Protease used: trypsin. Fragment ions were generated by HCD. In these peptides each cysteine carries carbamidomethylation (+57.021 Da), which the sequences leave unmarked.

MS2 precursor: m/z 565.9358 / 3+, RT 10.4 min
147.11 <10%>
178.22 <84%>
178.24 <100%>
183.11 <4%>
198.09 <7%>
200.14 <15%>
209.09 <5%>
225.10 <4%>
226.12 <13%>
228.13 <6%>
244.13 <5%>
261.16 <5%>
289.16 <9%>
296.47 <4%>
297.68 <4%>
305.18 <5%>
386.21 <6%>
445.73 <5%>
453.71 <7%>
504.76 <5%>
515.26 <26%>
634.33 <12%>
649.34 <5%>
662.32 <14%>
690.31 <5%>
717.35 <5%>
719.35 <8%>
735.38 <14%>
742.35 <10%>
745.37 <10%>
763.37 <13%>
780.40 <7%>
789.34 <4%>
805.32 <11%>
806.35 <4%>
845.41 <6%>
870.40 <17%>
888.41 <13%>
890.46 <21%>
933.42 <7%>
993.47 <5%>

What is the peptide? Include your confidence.
  RATGEFTKDENDANK (0.99)

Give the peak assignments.
515.26 (b(5)) | 735.38 (a(7)) | 662.32 (b(6)) | 763.37 (b(7)) | 634.33 (a(6)) | 805.32 (y(7)) | 147.11 (y(1)) | 745.37 (b(7)-H2O) | 933.42 (y(8)) | 386.21 (b(4)) | 244.13 (y(2)-NH3) | 261.16 (y(2)) | 690.31 (y(6))